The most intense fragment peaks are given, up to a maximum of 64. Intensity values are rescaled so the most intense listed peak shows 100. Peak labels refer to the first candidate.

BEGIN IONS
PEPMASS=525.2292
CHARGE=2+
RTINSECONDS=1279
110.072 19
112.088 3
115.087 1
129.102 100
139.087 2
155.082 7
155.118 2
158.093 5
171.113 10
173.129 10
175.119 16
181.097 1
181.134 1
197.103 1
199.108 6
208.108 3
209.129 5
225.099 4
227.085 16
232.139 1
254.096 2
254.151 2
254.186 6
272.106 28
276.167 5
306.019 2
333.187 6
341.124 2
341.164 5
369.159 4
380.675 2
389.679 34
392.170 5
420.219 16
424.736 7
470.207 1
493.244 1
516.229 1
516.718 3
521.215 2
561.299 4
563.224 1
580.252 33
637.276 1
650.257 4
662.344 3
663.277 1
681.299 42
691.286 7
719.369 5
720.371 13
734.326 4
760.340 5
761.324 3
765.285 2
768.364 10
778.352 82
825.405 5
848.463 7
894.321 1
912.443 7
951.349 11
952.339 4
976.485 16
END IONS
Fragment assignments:
* 112.088 = imm R-NH3
* 158.093 = y1-NH3
* 171.113 = internal-PT-CO
* 175.119 = y1
* 181.097 = internal-PT-H2O
* 199.108 = internal-PT
* 254.096 = b2-H2O
* 272.106 = b2
* 276.167 = y2
* 333.187 = y3
* 341.164 = a3
* 369.159 = b3
* 380.675 = y7-H2O^2
* 389.679 = y7^2
* 420.219 = y4
* 470.207 = b4
* 516.718 = parent-NH3^2
* 563.224 = y5-NH3
* 580.252 = y5
* 681.299 = y6
* 760.340 = y7-H2O
* 761.324 = y7-NH3
* 778.352 = y7
Suggested sequence: C[Pyro-carbamidomethyl]KPTC[Carbamidomethyl]SGTR
Certainty: leaning, 75%
Close rivals: none

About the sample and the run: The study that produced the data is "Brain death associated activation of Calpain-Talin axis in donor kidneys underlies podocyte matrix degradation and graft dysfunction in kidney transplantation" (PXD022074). The material is from Homo sapiens. Enzyme: trypsin. Instrument: Q Exactive HF.